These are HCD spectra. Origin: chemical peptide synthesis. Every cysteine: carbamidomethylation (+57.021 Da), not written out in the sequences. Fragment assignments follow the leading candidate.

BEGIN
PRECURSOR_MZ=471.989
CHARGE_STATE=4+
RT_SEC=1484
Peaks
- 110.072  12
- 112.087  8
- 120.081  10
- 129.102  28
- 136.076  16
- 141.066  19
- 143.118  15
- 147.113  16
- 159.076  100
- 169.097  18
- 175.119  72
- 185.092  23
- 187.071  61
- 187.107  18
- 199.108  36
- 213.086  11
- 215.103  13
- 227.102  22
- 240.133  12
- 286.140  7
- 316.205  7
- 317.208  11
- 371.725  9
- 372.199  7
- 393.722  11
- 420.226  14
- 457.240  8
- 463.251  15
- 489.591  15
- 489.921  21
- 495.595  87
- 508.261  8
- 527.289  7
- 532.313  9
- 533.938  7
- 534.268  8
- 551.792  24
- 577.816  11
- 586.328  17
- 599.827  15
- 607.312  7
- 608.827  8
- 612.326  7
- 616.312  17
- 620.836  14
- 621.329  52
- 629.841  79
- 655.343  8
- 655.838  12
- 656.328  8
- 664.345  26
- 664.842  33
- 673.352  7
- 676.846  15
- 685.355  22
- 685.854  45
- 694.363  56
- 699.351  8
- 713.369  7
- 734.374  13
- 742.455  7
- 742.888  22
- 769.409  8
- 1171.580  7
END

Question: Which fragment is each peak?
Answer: y1 +R 175.12, y6++ 393.72, y9++ +TQR 586.33, y10++ +S 629.84, y10+++ 420.23, y11++ +E 694.36, y12++ +P 742.89, y12+++ 495.60, y13+++ +D 533.94, b2 +DA 187.07, b3 +V 286.14, y6-NH3 769.41, y8-NH3++ 527.29, y9-NH3++ 577.82, y10-H2O++ 620.84, y10-NH3++ 621.33, y11-H2O++ 685.36, y11-NH3++ 685.85, y12-NH3++ 734.37, a2 159.08, int(DP-CO) 185.09, int(VD-CO) 187.11, int(PE-CO) 199.11, int(DP) 213.09, int(VD) 215.10, int(PE) 227.10, int(PNPFR) 612.33, imm. R-NH3 112.09, imm. F 120.08, y13+++ 13C 534.27

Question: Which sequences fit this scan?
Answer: DAVDPESTQRPNPFRR (high)

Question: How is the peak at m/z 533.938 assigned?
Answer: The ion observed at m/z 533.938 is y13+++. It represents the last 13 residues (DPESTQRPNPFRR), charge 3+.